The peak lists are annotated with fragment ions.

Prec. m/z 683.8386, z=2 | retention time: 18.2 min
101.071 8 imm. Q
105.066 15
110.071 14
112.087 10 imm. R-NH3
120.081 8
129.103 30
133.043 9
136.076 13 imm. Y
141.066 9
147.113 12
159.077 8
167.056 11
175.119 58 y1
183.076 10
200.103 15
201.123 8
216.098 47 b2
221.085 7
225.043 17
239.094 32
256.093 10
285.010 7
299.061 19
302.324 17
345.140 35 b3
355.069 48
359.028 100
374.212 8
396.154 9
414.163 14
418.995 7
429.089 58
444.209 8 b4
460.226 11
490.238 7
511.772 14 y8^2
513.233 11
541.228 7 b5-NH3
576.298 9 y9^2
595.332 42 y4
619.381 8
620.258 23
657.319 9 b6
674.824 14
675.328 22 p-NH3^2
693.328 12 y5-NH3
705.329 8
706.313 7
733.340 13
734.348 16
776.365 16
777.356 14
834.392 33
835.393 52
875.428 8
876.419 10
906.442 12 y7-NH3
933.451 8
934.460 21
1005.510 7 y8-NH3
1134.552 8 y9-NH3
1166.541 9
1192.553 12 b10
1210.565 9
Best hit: SQEVNVDTYRR (very strong, 99%)
Modifications: none
Theoretical neutral mass: 1365.6637 Da
Matched intensity: 29%
Bonds covered: 6 of 10
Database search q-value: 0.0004
Order taken from the database: S1-Q2, N5-V6, T8-R10

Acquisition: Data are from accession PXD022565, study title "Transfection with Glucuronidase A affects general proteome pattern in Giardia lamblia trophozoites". The origin of the sample is Giardia duodenalis assemblage B. Proteins were cut into peptides with trypsin. Which instrument and fragmentation? Q Exactive HF and HCD.